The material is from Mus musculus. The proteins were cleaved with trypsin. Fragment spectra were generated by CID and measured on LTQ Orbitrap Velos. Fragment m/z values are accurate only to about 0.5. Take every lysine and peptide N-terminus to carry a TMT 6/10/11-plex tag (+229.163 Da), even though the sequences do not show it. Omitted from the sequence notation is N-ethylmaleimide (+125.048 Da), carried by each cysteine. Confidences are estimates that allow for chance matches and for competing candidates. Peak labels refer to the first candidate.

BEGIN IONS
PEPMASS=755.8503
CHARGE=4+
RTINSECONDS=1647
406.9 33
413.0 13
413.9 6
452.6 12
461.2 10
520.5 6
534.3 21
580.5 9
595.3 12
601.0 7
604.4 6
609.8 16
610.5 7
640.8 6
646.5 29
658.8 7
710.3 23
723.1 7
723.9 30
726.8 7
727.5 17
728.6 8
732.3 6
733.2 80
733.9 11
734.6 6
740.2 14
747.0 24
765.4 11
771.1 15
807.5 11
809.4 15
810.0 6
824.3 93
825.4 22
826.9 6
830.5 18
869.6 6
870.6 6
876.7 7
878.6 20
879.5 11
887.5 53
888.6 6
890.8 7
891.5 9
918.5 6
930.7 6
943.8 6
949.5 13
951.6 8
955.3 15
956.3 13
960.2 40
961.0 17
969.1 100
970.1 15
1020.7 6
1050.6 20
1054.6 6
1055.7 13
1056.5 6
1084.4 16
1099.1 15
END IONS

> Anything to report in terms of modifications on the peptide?
Nope.

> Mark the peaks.
609.8 y10++; 830.5 y13++ +YYD; 887.5 y14++ +N; 969.1 y15++ +Y; 646.5 y15+++; 1050.6 y16++ +Y; 733.2 y17+++ +P; 771.1 y18+++ +N; 595.3 b3 +YSD; 710.3 b4 +D; 824.3 b5 +N; 1084.4 b7 +PY; 949.5 b21+++; 807.5 y7-H2O or b5-NH3

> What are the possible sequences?
YSDDNPYYNYYDTYERPRPGSR (confidence 0.99)